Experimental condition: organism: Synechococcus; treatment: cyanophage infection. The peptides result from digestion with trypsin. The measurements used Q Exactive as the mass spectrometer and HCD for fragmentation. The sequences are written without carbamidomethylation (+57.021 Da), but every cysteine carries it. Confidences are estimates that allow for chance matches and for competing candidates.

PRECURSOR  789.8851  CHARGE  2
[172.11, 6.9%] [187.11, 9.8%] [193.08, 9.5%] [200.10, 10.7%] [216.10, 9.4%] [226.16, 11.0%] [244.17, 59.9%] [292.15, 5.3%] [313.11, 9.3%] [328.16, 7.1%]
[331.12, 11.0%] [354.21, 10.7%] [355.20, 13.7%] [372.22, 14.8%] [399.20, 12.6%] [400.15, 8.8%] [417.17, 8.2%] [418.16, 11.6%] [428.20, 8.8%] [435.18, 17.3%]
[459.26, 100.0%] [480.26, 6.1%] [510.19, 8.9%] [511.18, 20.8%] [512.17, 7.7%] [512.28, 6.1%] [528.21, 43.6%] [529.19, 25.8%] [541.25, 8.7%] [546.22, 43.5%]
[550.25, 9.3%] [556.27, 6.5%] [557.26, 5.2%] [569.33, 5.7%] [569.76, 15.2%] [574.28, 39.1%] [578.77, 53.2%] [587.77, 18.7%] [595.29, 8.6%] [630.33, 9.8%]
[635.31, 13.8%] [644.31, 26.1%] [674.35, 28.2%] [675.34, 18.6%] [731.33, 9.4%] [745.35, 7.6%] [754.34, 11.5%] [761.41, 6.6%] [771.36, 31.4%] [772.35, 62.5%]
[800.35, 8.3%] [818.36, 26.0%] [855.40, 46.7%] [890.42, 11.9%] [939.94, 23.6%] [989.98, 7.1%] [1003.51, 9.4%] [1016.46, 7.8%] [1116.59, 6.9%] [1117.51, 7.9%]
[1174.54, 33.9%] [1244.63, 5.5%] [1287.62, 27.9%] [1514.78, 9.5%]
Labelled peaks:
  193.08 y_2
  292.15 y_3
  761.41 y_8
  731.33 b_7
  818.36 b_8
  1016.46 b_10
  1117.51 b_11
  1174.54 b_12
  587.77 b_12²⁺
  1287.62 b_13
  800.35 b_8-H2O
  550.25 b_11-H2O²⁺
  578.77 b_12-H2O²⁺
  635.31 b_13-H2O²⁺
  569.33 int PTTGLV
Top candidate: REEASASSPTTGLVSS
P(correct): 0.99
Modifications: none; Formula: C63H107N19O28; Calculated mass: 1577.7533 Da; Mass error: +1.5 ppm; Share of listed intensity explained: 21%; Bond coverage: 7 of 15; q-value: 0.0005; Measured neutral mass: 1577.756 Da; Order taken from the database: R1-S7, P9-T10